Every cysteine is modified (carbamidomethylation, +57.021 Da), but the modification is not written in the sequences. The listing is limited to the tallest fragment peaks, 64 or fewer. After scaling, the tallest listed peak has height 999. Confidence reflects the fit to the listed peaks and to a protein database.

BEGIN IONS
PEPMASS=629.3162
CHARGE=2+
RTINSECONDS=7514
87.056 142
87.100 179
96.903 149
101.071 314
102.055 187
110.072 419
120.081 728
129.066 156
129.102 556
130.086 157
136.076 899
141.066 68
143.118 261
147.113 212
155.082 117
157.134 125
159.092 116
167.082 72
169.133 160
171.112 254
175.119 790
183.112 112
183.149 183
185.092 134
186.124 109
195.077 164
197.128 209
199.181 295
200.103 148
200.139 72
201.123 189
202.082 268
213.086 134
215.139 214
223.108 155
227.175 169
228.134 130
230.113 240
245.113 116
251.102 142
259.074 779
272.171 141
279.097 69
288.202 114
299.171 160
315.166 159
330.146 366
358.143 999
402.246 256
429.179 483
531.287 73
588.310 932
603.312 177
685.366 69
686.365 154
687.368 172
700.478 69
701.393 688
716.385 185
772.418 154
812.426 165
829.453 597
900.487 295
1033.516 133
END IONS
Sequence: (pyro)-QM(ox)VAQLGENIR
Est. probability: 0.99
Not ruled out: none
Modified residues: cyclisation to pyroglutamate on the N-terminus and oxidation on M2 | Formula: C52H88N16O18S | Monoisotopic mass: 1256.6183 Da | Share of listed intensity explained: 45% | Neutral mass: 1256.618 Da
Peak labels: 87.056 (imm N), 101.071 (imm Q), 102.055 (imm E), 175.119 (y1), 195.077 (b2-CH4SO), 259.074 (b2), 288.202 (y2), 299.171 (int VAQ), 330.146 (a3), 358.143 (b3), 402.246 (y3), 429.179 (b4), 531.287 (y4), 588.310 (y5), 701.393 (y6), 812.426 (y7-NH3), 829.453 (y7), 900.487 (y8)

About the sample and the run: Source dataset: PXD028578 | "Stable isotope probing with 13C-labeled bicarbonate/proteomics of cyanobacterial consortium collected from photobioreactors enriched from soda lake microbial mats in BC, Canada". Experimental condition: organism: cyanobacterial consortium (Candidatus Phormidium alkaliphilum with heterotrophic bacteria); material: cell pellet; treatment: 13C-bicarbonate (2% 13C); setting: stirred photobioreactor, 16:8 h light:dark. For digestion, trypsin was used. Acquisition: HCD on Q Exactive.